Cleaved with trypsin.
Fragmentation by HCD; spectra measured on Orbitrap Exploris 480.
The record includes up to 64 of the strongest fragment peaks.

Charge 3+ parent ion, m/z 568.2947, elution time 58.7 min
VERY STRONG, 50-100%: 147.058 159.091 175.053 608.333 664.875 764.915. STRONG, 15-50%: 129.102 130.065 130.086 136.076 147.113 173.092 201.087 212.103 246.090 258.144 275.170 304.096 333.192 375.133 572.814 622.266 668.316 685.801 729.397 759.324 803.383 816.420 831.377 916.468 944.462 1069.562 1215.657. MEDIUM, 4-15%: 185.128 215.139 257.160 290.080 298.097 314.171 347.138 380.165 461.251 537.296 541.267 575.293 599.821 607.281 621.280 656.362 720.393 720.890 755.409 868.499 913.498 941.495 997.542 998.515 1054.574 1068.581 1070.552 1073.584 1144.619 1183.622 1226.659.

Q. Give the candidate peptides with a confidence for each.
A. ACAEIAAQRTINWQK (confidence 0.99)

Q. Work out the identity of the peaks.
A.
129.10  y1-H2O
130.09  y1-NH3
147.06  a2
147.11  y1
159.09  imm(W)
173.09  AE-CO internal
175.05  b2
185.13  IA internal
201.09  AE internal
215.14  TI internal
246.09  b3
257.16  y2-H2O
258.14  y2-NH3
275.17  y2
304.10  CAE internal
314.17  AEI internal
347.14  a4
375.13  b4
461.25  y3
537.30  y8²⁺
572.81  y9²⁺
575.29  y4
599.82  y10-NH3²⁺
608.33  y10²⁺
656.36  y11-NH3²⁺
664.88  y11²⁺
720.39  y12-H2O²⁺
720.89  y12-NH3²⁺
729.40  y12²⁺
764.92  y13²⁺
816.42  y14²⁺
1073.58  y8
1144.62  y9
1215.66  y10

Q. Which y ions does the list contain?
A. y1, y2, y3, y4, y8, y9, y10, y11, y12, y13 and y14.